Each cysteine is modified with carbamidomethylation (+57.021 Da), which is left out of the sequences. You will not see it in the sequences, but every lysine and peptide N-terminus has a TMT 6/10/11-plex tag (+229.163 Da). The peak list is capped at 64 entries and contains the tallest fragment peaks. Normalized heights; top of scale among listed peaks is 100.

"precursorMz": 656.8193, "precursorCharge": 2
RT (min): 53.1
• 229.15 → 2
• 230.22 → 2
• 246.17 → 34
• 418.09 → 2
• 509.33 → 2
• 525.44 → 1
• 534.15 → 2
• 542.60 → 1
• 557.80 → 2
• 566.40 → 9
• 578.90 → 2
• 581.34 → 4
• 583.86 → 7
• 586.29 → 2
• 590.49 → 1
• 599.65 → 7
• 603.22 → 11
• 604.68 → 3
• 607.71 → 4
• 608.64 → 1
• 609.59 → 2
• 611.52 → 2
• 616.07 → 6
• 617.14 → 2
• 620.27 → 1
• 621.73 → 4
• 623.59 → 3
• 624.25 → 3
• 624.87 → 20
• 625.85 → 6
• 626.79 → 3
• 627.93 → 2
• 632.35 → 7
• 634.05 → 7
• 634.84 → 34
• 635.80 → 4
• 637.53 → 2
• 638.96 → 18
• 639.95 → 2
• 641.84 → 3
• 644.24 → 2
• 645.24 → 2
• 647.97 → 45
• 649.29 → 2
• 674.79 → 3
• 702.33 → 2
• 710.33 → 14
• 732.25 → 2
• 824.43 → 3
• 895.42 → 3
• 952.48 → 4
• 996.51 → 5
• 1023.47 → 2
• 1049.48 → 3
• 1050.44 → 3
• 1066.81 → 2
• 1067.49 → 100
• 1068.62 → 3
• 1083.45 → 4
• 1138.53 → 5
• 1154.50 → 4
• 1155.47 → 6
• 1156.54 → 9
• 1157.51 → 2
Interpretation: STYENQDAR
Reliability: confident, 99%
Mods: only the fixed ones
Calculated monoisotopic mass: 1311.6258 Da
Precursor error: -1.3 ppm
Explained intensity: 52%
Cleavages seen: 8 of 8
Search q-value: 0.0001
Fragment matches:
y2-NH3	229.15
y2	246.17
b3	581.34
y5	603.22
prec-H2O++	647.97
b4	710.33
b5	824.43
y7	895.42
b6	952.48
y8	996.51
b7-H2O	1049.48
b7-NH3	1050.44
b7	1067.49
b7 isotope	1068.62
b8	1138.53

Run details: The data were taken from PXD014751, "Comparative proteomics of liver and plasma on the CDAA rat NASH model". Sample from Rattus norvegicus. The sample: strain: Han Wistar (RjHan:WI); time: 12 weeks on diet; diet: CDAA and CSAA animals mixed in one TMT plex. Digestion was done with trypsin. Setup: Orbitrap Fusion Lumos, CID. Expect fragment mass errors of up to 0.5 m/z.